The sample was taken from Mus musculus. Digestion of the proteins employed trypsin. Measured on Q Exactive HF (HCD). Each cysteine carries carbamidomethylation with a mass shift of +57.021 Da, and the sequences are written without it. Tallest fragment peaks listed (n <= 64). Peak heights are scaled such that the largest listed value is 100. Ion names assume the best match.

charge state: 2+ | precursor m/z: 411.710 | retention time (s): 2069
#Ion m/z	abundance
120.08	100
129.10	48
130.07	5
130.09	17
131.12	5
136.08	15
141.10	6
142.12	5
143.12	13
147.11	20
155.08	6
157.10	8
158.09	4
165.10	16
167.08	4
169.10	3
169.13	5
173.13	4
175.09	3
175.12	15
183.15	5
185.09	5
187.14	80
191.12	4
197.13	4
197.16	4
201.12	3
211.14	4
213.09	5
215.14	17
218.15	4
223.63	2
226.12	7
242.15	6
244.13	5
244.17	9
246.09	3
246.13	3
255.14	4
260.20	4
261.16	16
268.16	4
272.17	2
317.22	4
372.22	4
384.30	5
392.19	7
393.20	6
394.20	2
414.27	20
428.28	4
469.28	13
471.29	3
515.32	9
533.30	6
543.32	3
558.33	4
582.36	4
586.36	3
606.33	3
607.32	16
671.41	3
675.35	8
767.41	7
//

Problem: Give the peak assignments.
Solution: 120.08 (immonium F); 129.10 (y1-18); 414.27 (y4); 147.11 (y1); 130.09 (y1-17); 515.32 (y5); 675.35 (y6); 317.22 (y3); 268.16 (int. PGL); 260.20 (y2)

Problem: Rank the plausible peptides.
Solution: FCTPGLK [very strong, 99%]

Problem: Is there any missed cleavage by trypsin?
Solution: Count: 0.

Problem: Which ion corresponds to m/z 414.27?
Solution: That's y4 at m/z 414.27, in other words the last 4 residues (PGLK), charge 1+.

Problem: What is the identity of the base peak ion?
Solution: m/z 120.08 represents immonium F, namely the immonium ion of phenylalanine.

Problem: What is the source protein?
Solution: SKA complex subunit 3 (Ska3, Q8C263), residues 295 to 301.